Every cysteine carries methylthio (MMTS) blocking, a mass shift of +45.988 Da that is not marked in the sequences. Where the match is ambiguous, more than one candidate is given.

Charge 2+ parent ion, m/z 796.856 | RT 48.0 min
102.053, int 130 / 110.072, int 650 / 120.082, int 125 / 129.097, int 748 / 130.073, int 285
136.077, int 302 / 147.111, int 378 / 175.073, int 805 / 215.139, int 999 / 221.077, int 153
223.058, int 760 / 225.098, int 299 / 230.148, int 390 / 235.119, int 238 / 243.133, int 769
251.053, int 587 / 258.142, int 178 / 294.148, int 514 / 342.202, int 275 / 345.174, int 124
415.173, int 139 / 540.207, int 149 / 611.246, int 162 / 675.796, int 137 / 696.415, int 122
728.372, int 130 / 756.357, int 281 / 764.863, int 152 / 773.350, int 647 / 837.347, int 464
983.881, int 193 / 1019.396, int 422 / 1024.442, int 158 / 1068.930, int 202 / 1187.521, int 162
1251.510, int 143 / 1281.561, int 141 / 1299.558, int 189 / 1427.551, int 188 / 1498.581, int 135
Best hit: EIVYNHPEAMDM(ox)K, probability 0.99
Modified residues: oxidation on M12; Theoretical neutral mass: 1591.7011 Da; Protein: Periplasmic nitrate reductase (napA, A8FLJ3); Position in protein: 272-284; Observed mass: 1591.697 Da; Residues whose order the peaks leave open: E1-I2, Y4-H6, P7-E8, M10-D11
Explained peaks:
215.139	a2
243.133	b2
110.072	imm(H)
773.350	y7-CH4SO
294.148	y2
837.347	y7
230.148	y2-CH4SO
147.111	y1
136.077	imm(Y)
756.357	b6
342.202	b3
235.119	internal-HP
1299.558	b11
611.246	y5
1024.442	y9-CH4SO
540.207	y4
1251.510	y10
1281.561	b11-H2O
415.173	internal-YNH
675.796	y11^2+
728.372	a6
102.053	a1
345.174	y3-CH4SO

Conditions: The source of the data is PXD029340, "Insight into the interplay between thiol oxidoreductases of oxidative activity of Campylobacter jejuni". The sample was sourced from Campylobacter jejuni subsp. jejuni 81116. Conditions of this sample: strain: 81116; genome: CP000814; material: cells; extract: periplasmic proteins (osmotic shock, TCA precipitation); medium: BHI with 5% fetal bovine serum; time: 16-18 h; setting: microaerobic, 37 °C. Proteolysis: trypsin. The spectra were recorded on Q Exactive.